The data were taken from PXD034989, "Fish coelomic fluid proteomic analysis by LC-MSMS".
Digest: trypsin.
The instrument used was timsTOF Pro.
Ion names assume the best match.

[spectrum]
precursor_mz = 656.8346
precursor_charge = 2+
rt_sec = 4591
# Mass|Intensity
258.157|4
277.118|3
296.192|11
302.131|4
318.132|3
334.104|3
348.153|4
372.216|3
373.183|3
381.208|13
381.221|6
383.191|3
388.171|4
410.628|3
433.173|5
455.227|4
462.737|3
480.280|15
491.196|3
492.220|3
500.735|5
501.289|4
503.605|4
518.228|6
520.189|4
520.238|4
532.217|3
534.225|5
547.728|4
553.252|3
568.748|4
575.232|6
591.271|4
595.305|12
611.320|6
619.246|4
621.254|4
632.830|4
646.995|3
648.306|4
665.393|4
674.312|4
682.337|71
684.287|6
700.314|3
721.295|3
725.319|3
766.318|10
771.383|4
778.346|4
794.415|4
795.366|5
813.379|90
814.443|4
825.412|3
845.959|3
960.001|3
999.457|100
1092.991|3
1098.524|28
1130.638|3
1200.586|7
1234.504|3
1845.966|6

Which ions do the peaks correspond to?
381.208 [y(3)] | 480.280 [y(4)] | 595.305 [y(5)] | 682.337 [y(6)] | 813.379 [y(7)] | 999.457 [y(8)] | 1098.524 [y(9)] | 795.366 [y(7)-18] | 296.192 [b(3)-18] | 302.131 [int(SDV)] | 334.104 [int(MSD)] | 433.173 [int(MSDV)]

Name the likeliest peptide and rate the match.
LTVWMSDVFSK (very high)